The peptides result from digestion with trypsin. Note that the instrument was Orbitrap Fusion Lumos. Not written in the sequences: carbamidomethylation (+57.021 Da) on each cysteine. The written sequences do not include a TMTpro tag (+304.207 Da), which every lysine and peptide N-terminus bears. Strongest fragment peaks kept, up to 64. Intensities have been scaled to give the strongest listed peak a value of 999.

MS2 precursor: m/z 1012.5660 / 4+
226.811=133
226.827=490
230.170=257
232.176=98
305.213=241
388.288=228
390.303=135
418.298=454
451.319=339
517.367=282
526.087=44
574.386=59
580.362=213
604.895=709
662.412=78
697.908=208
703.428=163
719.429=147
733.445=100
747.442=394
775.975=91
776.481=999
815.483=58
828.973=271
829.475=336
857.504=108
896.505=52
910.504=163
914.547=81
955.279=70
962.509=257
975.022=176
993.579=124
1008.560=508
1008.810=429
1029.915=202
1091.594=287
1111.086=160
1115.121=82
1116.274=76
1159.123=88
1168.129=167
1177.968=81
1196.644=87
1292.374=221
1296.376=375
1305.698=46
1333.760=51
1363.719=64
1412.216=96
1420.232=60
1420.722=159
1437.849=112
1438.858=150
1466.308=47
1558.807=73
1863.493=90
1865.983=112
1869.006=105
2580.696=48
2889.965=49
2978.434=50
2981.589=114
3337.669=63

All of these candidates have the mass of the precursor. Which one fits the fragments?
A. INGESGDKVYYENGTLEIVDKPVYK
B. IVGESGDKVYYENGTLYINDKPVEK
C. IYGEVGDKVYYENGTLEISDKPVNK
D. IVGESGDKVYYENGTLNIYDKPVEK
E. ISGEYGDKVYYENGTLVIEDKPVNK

Answer: B, IVGESGDKVYYENGTLYINDKPVEK.

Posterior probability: 99%
Assigned peaks: y4 at 776.481; y5²⁺ at 604.895; b1 at 418.298; b9²⁺ at 747.442; y1 at 451.319; b6-H2O at 829.475; b2 at 517.367; b10²⁺ at 828.973; b7 at 962.509; intact tag at 305.213; y2 at 580.362; b8²⁺ at 697.908; b12²⁺ at 975.022; b4 at 703.428; b11²⁺ at 910.504; b15²⁺ at 1111.086; b20²⁺ M+1 at 1420.722; y7 M+1 at 1438.858; y7²⁺ at 719.429; a1 at 390.303; y7 at 1437.849; y9²⁺ at 857.504; y8²⁺ at 775.975; y6²⁺ at 662.412; b20²⁺ at 1420.232; b3 at 574.386; b18²⁺ at 1305.698